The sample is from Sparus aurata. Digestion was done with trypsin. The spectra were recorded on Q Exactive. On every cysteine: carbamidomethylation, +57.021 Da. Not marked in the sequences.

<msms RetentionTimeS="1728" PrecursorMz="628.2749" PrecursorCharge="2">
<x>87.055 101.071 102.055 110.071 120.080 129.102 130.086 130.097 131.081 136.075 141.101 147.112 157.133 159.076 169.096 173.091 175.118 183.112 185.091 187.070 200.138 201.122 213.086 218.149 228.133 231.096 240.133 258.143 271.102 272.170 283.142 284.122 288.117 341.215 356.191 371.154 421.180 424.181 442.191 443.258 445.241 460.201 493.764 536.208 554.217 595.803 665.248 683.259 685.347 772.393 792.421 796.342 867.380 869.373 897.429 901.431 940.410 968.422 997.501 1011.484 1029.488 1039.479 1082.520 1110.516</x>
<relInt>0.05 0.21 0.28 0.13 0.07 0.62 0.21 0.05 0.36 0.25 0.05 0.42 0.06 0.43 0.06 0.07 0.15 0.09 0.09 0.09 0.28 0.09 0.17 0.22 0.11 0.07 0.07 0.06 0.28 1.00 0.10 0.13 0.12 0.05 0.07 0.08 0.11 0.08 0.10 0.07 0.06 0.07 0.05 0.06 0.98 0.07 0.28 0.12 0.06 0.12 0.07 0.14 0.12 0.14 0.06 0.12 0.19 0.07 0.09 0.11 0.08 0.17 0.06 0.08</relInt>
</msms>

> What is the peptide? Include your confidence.
SAETAIEPGEHD
Probability: 0.99

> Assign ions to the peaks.
- 271.102: y2
- 554.217: y5
- 683.259: y6
- 796.342: y7
- 867.380: y8
- 968.422: y9
- 159.076: b2
- 288.117: b3
- 460.201: b5
- 536.208: y5-H2O
- 665.248: y6-H2O
- 371.154: b4-H2O
- 442.191: b5-H2O
- 131.081: a2
- 284.122: internal EPG
- 421.180: internal PGEH
- 102.055: imm E
- 110.071: imm H
Probably mixed in: YFTERGDAVAK [z=2] - y1 147.112, y2 218.149, b7 869.373, b8 940.410, b9 1039.479, b10 1110.516